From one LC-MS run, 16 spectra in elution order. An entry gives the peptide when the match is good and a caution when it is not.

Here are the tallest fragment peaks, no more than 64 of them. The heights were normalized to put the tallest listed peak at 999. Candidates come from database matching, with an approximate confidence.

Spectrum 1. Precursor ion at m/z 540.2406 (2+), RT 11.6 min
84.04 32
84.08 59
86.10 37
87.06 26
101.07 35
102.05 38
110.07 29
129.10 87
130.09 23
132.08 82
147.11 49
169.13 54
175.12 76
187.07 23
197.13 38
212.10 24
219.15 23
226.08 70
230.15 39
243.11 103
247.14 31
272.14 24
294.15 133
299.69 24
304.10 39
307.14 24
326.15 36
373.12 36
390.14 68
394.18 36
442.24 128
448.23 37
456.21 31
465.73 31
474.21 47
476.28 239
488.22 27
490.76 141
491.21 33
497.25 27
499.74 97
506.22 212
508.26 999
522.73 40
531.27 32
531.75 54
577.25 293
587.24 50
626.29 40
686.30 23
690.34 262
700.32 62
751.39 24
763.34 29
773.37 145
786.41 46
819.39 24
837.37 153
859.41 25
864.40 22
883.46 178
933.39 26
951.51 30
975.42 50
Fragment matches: 175.12 = y1; 506.22 = y4; 577.25 = y5; 690.34 = y6; 837.37 = y7; 243.11 = b2; 390.14 = b3; 272.14 = y2-17; 773.37 = y7-64; 226.08 = b2-17; 326.15 = b3-64; 373.12 = b3-17; 87.06 = a1; 84.04 = immonium Q-17; 86.10 = immonium L/I; 101.07 = immonium Q
First choice: NQM[+15.9949]LAGC[+57.0215]NR (0.99)

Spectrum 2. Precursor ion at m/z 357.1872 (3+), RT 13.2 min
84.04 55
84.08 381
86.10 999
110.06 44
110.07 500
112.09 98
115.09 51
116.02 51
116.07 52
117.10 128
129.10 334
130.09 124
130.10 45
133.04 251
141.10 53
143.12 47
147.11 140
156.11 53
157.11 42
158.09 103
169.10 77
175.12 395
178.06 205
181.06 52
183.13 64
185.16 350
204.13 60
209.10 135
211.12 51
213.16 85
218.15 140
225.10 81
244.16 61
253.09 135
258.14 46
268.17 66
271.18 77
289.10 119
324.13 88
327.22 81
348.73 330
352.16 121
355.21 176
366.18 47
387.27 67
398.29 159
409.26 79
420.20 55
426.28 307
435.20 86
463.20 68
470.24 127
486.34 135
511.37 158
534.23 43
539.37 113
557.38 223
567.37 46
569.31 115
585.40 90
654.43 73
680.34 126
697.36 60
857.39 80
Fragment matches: 147.11 = y1; 218.15 = y2; 355.21 = y3; 470.24 = y4; 569.31 = y5; 697.36 = y6; 857.39 = y7; 213.16 = b2; 129.10 = y1-18; 130.09 = y1-17; 680.34 = y6-17; 420.20 = y7-18^2; 185.16 = a2; 324.13 = internal DHA; 352.16 = internal VDH; 84.04 = immonium Q-17; 84.08 = immonium K-17; 86.10 = immonium L/I; 110.07 = immonium H; 133.04 = immonium C(cam)
First choice: LVC[+57.0215]QVDHAK (0.99)

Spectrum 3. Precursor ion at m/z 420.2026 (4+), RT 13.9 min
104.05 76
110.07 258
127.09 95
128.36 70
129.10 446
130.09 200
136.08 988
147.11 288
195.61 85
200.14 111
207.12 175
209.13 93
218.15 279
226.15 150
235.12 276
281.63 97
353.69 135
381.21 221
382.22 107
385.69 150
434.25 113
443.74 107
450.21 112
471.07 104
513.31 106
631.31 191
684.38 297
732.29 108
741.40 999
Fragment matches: 147.11 = y1; 218.15 = y2; 381.21 = y3; 631.31 = y5; 226.15 = b2; 434.25 = b4; 129.10 = y1-18; 130.09 = y1-17; 200.14 = y2-18; 209.13 = b2-17; 207.12 = internal PH-28; 235.12 = internal PH; 104.05 = immonium M; 110.07 = immonium H; 136.08 = immonium Y
First choice: KPHAMPHTM[+15.9949]SYYAK (0.45) or KPHAM[+15.9949]PHTMSYYAK (0.40)

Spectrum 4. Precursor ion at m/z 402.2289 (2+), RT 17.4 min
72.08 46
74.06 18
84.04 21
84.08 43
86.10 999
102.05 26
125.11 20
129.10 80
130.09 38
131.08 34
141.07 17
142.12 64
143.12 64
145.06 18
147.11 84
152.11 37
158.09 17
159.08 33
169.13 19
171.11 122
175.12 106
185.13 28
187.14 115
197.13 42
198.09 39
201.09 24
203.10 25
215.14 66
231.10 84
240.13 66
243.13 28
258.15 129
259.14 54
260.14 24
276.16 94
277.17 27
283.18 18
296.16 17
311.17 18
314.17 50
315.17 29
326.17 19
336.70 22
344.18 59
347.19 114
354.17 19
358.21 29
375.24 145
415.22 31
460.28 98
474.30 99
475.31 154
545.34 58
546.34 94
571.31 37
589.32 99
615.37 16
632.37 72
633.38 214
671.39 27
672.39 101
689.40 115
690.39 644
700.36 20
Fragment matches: 147.11 = y1; 276.16 = y2; 347.19 = y3; 460.28 = y4; 589.32 = y5; 215.14 = b2; 344.18 = b3; 129.10 = y1-18; 130.09 = y1-17; 258.15 = y2-18; 571.31 = y5-18; 197.13 = b2-18; 326.17 = b3-18; 187.14 = a2; 296.16 = internal ELA-18; 314.17 = internal ELA; 415.22 = internal TELA; 74.06 = immonium T; 84.04 = immonium E-18; 84.08 = immonium K-17; 86.10 = immonium L/I; 102.05 = immonium E
First choice: LTELAEK (0.80)

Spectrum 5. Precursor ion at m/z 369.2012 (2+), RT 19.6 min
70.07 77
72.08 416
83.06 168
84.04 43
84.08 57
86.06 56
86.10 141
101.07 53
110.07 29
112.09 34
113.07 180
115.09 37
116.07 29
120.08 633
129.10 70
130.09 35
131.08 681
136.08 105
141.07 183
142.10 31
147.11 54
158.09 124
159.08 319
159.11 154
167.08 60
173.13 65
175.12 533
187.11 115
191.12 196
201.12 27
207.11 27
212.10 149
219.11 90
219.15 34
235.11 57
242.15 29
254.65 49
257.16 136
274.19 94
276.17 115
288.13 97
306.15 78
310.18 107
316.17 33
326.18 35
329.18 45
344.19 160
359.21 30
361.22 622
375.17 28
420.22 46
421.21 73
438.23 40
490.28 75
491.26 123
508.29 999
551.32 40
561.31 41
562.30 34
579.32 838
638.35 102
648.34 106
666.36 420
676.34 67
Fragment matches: 175.12 = y1; 274.19 = y2; 361.22 = y3; 508.29 = y4; 254.65 = y4^2; 579.32 = y5; 666.36 = y6; 159.08 = b2; 158.09 = y1-17; 257.16 = y2-17; 344.19 = y3-17; 490.28 = y4-18; 491.26 = y4-17; 561.31 = y5-18; 562.30 = y5-17; 648.34 = y6-18; 141.07 = b2-18; 212.10 = b3-18; 131.08 = a2; 159.11 = internal SV-28; 187.11 = internal SV; 191.12 = internal AF-28; 207.11 = internal FS-28; 219.11 = internal AF; 235.11 = internal FS; 288.13 = internal SAF-18; 306.15 = internal SAF; 72.08 = immonium V; 112.09 = immonium R-17; 120.08 = immonium F
First choice: ASAFSVR (0.99)

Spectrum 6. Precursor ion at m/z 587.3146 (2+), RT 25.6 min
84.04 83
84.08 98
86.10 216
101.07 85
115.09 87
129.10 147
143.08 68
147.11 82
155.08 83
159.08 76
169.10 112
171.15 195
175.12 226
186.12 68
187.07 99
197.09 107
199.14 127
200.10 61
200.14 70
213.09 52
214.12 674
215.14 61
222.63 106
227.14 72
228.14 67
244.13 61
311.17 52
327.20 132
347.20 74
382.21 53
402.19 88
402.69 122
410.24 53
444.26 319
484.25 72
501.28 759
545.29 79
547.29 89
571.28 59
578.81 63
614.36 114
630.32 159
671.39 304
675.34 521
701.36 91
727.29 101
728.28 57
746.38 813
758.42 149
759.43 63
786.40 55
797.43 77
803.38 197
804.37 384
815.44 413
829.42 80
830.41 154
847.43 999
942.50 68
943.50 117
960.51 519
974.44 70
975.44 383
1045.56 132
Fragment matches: 175.12 = y1; 675.34 = y7; 746.38 = y8; 847.43 = y9; 960.51 = y10; 214.12 = b2; 327.20 = b3; 571.28 = y6-17; 829.42 = y9-18; 830.41 = y9-17; 942.50 = y10-18; 197.09 = b2-17; 410.24 = b4-18; 186.12 = a2; 578.81 = parent-17^2; 159.08 = internal AS; 169.10 = internal PA; 200.14 = internal NL-28; 215.14 = internal LT; 228.14 = internal NL; 86.10 = immonium L/I
First choice: VNLTASPASSAR (0.90)
Another precursor seems to contribute: AATGEEGEAQGSGLGPATR (3+), giving 143.08 = b2; 244.13 = b3; 347.20 = y3; 444.26 = y4; 501.28 = y5; 614.36 = y6; 671.39 = y7; 758.42 = y8; 815.44 = y9; 943.50 = y10

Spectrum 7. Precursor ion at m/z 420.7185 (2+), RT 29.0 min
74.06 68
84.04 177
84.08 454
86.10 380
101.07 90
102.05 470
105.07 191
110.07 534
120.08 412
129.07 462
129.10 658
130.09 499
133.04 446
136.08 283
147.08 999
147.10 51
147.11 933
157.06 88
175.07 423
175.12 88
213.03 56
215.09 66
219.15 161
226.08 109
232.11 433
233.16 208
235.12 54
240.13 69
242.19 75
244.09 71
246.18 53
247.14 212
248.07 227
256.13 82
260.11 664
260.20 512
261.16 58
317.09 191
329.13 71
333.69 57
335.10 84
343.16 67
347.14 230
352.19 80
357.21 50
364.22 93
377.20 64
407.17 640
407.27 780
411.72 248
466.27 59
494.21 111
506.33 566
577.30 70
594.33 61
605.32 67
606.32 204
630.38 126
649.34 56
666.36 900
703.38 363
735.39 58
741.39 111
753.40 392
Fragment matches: 147.11 = y1; 260.20 = y2; 407.27 = y3; 506.33 = y4; 666.36 = y5; 333.69 = y5^2; 753.40 = y6; 377.20 = y6^2; 175.07 = b2; 335.10 = b3; 129.10 = y1-18; 130.09 = y1-17; 242.19 = y2-18; 649.34 = y5-17; 735.39 = y6-18; 157.06 = b2-18; 317.09 = b3-18; 147.08 = a2; 411.72 = parent-18^2; 219.15 = internal VF-28; 232.11 = internal C[+57.0215]V-28; 233.16 = internal FL-28; 247.14 = internal VF; 248.07 = internal SC[+57.0215]; 260.11 = internal C[+57.0215]V; 261.16 = internal FL; 329.13 = internal SC[+57.0215]V-18; 347.14 = internal SC[+57.0215]V; 407.17 = internal C[+57.0215]VF; 494.21 = internal SC[+57.0215]VF; 84.08 = immonium K-17; 86.10 = immonium L/I; 120.08 = immonium F; 133.04 = immonium C(cam)
First choice: SSC[+57.0215]VFLK (0.99)

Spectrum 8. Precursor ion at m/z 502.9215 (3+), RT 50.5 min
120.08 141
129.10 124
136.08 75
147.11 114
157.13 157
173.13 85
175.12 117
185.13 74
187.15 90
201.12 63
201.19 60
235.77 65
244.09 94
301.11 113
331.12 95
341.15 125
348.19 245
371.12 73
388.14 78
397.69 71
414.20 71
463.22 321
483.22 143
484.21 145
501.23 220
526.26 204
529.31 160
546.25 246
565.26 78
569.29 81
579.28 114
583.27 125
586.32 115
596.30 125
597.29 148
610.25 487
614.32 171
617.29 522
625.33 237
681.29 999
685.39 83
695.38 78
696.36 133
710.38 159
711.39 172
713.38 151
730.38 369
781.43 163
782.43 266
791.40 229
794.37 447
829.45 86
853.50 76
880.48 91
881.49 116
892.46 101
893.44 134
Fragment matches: 147.11 = y1; 348.19 = y4; 463.22 = y5; 610.25 = y6; 681.29 = y7; 341.15 = y7^2; 794.37 = y8; 397.69 = y8^2; 893.44 = y9; 201.12 = b2; 501.23 = b5; 614.32 = b6; 713.38 = b7; 129.10 = y1-18; 546.25 = y6-64; 617.29 = y7-64; 730.38 = y8-64; 483.22 = b5-18; 484.21 = b5-17; 596.30 = b6-18; 597.29 = b6-17; 695.38 = b7-18; 696.36 = b7-17; 880.48 = b9-17; 173.13 = a2; 586.32 = a6; 685.39 = a7; 157.13 = internal LA-28; 185.13 = internal LA; 244.09 = internal NE; 301.11 = internal NEG; 331.12 = internal SNE; 414.20 = internal NEGL
First choice: LSNEGLVLAM[+15.9949]DGSGK (0.99)

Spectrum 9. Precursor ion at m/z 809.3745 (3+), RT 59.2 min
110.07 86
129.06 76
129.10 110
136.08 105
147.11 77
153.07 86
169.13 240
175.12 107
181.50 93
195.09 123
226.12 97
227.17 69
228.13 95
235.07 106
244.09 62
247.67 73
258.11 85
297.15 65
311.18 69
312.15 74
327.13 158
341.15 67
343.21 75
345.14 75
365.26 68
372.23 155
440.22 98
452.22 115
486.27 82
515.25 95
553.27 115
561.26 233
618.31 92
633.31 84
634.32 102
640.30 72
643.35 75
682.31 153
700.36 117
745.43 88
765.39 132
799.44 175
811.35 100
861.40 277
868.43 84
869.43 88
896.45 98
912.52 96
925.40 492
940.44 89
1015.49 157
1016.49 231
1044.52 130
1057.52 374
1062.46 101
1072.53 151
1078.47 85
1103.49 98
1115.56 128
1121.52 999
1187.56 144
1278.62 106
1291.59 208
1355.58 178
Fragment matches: 147.11 = y1; 452.22 = y4; 553.27 = y5; 682.31 = y6; 811.35 = y7; 925.40 = y8; 1121.52 = y10; 561.26 = y10^2; 1355.58 = y12; 129.06 = b2; 258.11 = b3; 345.14 = b4; 129.10 = y1-18; 618.31 = y6-64; 1057.52 = y10-64; 1103.49 = y10-18; 1291.59 = y12-64; 861.40 = y16-18^2; 327.13 = b4-18; 940.44 = b10-18
First choice: GAESVNEGLTISM[+15.9949]PVNEETGM[+15.9949]TK (0.99)

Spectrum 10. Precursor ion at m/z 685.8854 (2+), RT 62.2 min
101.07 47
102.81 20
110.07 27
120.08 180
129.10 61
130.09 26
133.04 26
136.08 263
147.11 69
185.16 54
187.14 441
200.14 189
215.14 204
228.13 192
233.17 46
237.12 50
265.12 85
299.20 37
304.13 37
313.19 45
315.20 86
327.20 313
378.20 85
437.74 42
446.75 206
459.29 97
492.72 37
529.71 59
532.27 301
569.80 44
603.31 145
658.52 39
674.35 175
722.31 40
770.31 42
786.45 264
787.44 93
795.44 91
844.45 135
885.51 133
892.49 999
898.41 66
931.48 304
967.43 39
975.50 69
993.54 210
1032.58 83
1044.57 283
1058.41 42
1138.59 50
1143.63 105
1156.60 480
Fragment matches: 147.11 = y1; 532.27 = y6; 603.31 = y7; 674.35 = y8; 787.44 = y9; 844.45 = y10; 931.48 = y11; 1044.57 = y12; 1143.63 = y13; 228.13 = b2; 327.20 = b3; 129.10 = y1-18; 130.09 = y1-17; 200.14 = a2; 299.20 = a3; 313.19 = internal GIAA
First choice: NLVLSGIAAPSSGGK (0.99)
Another precursor seems to contribute: QGSFHTEQC[+57.0215]LAYGTQFVGGVNPSKK (4+), giving 459.29 = y4; 786.45 = y8; 885.51 = y9; 1032.58 = y10

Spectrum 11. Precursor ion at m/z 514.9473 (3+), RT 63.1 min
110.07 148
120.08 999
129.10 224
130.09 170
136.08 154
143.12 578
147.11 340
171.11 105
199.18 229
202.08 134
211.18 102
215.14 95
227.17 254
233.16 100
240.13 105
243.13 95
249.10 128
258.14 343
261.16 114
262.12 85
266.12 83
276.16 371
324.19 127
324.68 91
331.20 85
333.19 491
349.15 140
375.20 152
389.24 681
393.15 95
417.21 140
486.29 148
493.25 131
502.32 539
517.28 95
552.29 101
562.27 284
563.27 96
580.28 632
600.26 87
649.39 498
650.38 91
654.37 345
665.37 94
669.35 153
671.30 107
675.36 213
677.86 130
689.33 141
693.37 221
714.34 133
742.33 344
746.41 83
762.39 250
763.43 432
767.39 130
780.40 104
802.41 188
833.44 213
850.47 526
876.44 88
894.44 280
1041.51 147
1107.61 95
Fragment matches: 147.11 = y1; 276.16 = y2; 389.24 = y3; 502.32 = y4; 649.39 = y5; 763.43 = y6; 850.47 = y7; 1107.61 = y10; 171.11 = b2; 493.25 = b5; 580.28 = b6; 693.37 = b7; 780.40 = b8; 894.44 = b9; 1041.51 = b10; 129.10 = y1-18; 130.09 = y1-17; 258.14 = y2-18; 746.41 = y6-17; 833.44 = y7-17; 677.86 = y12-18^2; 562.27 = b6-18; 675.36 = b7-18; 762.39 = b8-18; 876.44 = b9-18; 143.12 = a2; 552.29 = a6; 665.37 = a7; 199.18 = internal LL-28; 202.08 = internal SN; 215.14 = internal LE-28; 227.17 = internal LL; 233.16 = internal FL-28; 243.13 = internal LE; 261.16 = internal FL; 262.12 = internal NF; 266.12 = internal QH; 349.15 = internal SNF; 375.20 = internal NFL; 110.07 = immonium H; 120.08 = immonium F
First choice: GIQHGSISNFLLEK (0.99)

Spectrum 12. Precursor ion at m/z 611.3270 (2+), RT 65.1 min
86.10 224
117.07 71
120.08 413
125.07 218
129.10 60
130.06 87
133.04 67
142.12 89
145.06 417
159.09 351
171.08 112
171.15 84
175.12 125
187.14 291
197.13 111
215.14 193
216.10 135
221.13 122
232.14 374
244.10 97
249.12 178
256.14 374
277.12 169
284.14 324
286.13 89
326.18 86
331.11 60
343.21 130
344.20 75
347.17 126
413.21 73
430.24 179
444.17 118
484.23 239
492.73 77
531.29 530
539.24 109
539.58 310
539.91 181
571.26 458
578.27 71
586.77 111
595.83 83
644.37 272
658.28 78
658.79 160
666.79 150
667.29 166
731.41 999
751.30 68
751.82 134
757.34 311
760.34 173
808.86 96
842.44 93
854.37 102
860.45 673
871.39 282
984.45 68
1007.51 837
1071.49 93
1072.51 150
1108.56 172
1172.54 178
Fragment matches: 175.12 = y1; 343.21 = y3; 430.24 = y4; 531.29 = y5; 644.37 = y6; 731.41 = y7; 860.45 = y8; 1007.51 = y9; 1108.56 = y10; 215.14 = b2; 326.18 = y3-17; 413.21 = y4-17; 842.44 = y8-18; 197.13 = b2-18; 344.20 = b3-18; 187.14 = a2; 221.13 = internal TF-28; 249.12 = internal TF; 277.12 = internal FE; 86.10 = immonium L/I; 120.08 = immonium F
First choice: LTFESLTSPAR (0.99)
Another precursor seems to contribute: SGAPWC[+57.0215]TSLNWSHDGR (3+), giving 145.06 = b2; 216.10 = b3; 232.14 = y2; 347.17 = y3; 484.23 = y4; 571.26 = y5; 757.34 = y6; 1071.49 = y9; 1172.54 = y10

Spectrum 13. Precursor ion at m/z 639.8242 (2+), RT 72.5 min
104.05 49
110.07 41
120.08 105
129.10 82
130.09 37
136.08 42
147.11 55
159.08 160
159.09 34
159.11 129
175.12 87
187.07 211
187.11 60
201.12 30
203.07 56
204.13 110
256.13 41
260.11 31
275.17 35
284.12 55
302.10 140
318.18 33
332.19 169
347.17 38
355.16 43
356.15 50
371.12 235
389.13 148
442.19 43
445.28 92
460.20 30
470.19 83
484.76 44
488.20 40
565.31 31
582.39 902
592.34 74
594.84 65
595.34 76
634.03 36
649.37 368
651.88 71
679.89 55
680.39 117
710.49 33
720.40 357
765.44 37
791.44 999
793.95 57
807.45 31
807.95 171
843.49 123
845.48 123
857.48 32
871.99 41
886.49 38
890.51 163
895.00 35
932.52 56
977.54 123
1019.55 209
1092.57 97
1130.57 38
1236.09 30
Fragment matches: 147.11 = y1; 275.17 = y3; 332.19 = y4; 445.28 = y5; 592.34 = y6; 649.37 = y7; 720.40 = y8; 791.44 = y9; 890.51 = y10; 977.54 = y11; 1092.57 = y12; 187.07 = b2; 302.10 = b3; 389.13 = b4; 488.20 = b5; 129.10 = y1-18; 130.09 = y1-17; 201.12 = y2-17; 371.12 = b4-18; 470.19 = b5-18; 159.08 = a2; 460.20 = a5; 159.11 = internal SV-28; 187.11 = internal SV; 203.07 = internal DS; 318.18 = internal GFL; 347.17 = internal AAGF; 120.08 = immonium F
First choice: DADSVAAGFLGGAK (0.90)

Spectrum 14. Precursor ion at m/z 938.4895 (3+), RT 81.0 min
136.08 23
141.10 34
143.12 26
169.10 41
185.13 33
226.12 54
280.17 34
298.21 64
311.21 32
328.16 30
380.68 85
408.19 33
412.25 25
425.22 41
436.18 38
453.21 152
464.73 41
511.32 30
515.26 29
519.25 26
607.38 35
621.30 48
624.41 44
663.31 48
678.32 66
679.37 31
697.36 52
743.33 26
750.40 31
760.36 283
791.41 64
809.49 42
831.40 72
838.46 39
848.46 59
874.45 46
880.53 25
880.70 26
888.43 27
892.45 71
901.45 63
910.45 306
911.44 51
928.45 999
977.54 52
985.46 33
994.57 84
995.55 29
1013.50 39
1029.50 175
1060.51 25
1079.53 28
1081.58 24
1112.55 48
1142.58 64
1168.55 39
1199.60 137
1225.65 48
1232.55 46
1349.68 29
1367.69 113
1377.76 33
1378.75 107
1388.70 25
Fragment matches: 519.25 = y5; 663.31 = y7; 760.36 = y8; 380.68 = y8^2; 831.40 = y9; 928.45 = y10; 464.73 = y10^2; 1029.50 = y11; 515.26 = y11^2; 1142.58 = y12; 1199.60 = y13; 1367.69 = y15; 910.45 = y20^2; 185.13 = b2; 298.21 = b3; 624.41 = b6; 809.49 = b8; 880.53 = b9; 994.57 = b10; 743.33 = y8-17; 1349.68 = y15-18; 901.45 = y20-18^2; 607.38 = b6-17; 977.54 = b10-17; 141.10 = internal PA-28; 169.10 = internal PA; 226.12 = internal PAG; 328.16 = internal NVN; 453.21 = internal PPSGN
First choice: ALLLNVNAANPPSGNPAGLTPAPGSGEASR (0.99)

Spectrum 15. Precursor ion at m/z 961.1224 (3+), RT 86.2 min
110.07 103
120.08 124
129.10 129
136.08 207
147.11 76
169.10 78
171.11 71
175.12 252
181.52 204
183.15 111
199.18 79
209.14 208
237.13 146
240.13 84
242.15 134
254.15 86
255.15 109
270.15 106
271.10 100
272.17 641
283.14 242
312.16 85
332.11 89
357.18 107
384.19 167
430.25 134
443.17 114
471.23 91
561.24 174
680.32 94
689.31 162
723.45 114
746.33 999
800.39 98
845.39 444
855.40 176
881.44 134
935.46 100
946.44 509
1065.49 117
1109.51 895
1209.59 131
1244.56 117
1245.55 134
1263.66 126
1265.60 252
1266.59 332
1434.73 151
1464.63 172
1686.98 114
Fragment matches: 175.12 = y1; 272.17 = y2; 561.24 = y4; 689.31 = y5; 746.33 = y6; 845.39 = y7; 946.44 = y8; 1109.51 = y9; 1265.60 = y11; 255.15 = y2-17; 271.10 = b4-18; 384.19 = b5-18; 169.10 = internal PA; 171.11 = internal LG; 283.14 = internal PAN; 332.11 = internal NC[+57.0215]G; 443.17 = internal PANC[+57.0215]; 136.08 = immonium Y; 1266.59 = y11 M+1
First choice: SGGSLESLSVLGSPANC[+57.0215]GVYTVGQC[+57.0215]EPR (0.90)

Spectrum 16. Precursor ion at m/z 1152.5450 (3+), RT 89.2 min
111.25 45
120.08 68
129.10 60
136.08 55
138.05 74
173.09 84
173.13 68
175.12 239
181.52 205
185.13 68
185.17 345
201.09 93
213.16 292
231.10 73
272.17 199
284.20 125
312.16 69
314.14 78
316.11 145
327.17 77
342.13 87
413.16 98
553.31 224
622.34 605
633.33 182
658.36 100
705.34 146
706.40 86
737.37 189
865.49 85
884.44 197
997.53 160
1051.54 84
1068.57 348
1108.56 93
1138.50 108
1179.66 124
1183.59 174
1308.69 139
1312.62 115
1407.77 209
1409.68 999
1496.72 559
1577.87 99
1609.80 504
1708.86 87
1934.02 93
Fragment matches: 175.12 = y1; 272.17 = y2; 622.34 = y6; 737.37 = y7; 884.44 = y8; 997.53 = y9; 1068.57 = y10; 1183.59 = y11; 1312.62 = y12; 1409.68 = y13; 705.34 = y13^2; 1496.72 = y14; 1609.80 = y15; 1708.86 = y16; 213.16 = b2; 284.20 = b3; 1051.54 = y10-17; 185.17 = a2; 173.09 = internal TA; 201.09 = internal AE; 231.10 = internal ET; 314.14 = internal SPE; 316.11 = internal AED; 342.13 = internal PED; 120.08 = immonium F
First choice: VLAEDEDSGQETAATETVLSPEDALFDGGVHPR (0.90)

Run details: The sample derives from Toxoplasma gondii ME49. Experimental condition: strain: ME49; extract: in-gel tryptic digest. The digest was prepared with trypsin. Run on Orbitrap Eclipse.